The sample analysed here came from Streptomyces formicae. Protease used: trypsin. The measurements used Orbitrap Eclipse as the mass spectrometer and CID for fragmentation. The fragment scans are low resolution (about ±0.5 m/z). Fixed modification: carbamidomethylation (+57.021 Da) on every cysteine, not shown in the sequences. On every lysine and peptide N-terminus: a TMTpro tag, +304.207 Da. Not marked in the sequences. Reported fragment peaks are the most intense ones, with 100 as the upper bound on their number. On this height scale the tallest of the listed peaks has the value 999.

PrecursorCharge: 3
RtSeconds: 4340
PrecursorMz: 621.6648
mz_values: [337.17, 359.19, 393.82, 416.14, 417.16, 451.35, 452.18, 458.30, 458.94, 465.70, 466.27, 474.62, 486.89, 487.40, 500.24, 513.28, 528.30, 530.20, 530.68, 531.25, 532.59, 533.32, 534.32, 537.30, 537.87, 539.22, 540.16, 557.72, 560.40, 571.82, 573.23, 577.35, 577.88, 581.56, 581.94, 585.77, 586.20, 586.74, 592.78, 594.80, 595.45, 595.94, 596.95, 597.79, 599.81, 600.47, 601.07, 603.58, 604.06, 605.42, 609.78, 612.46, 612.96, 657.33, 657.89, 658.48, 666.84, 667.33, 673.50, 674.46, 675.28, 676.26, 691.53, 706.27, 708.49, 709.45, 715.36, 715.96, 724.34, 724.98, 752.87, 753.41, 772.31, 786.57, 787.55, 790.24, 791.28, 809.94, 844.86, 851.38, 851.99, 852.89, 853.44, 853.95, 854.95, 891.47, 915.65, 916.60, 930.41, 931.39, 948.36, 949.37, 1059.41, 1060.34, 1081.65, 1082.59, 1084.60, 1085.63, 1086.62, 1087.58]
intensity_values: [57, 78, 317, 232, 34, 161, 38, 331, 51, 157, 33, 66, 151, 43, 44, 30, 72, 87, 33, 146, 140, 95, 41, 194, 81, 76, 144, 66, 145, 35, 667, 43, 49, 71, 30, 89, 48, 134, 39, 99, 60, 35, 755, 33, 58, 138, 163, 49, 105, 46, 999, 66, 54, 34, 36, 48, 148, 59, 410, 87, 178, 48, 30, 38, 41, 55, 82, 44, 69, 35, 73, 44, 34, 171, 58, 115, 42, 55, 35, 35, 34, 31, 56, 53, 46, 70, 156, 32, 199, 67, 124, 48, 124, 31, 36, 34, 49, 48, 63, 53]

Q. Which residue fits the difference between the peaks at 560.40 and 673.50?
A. The gap amounts to 113.10; the matching residue is leucine or isoleucine (L/I) at residue mass 113.08.

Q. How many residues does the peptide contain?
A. The peptide is 16 residues long.

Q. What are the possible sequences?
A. AALLLEGTDGSDGPSR
Match probability: 99%
Other candidates: none

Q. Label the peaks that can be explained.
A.
mz,ion
359.19,y3
393.82,b5 2+
416.14,y4
417.16,y4 isotope
458.30,b6 2+
465.70,y10-H2O 2+
513.28,y5-H2O
530.20,y11-H2O 2+
531.25,y5
537.30,b8 2+
539.22,y11 2+
560.40,b3
594.80,b9 2+
657.33,y7-H2O
666.84,b11 2+
673.50,b4
674.46,b4 isotope
675.28,y7
676.26,y7 isotope
715.36,b12-H2O 2+
786.57,b5
787.55,b5 isotope
790.24,y8
791.28,y8 isotope
891.47,y9
915.65,b6
916.60,b6 isotope
930.41,y10-H2O
948.36,y10
949.37,y10 isotope
1059.41,y11-H2O
1060.34,y11-H2O isotope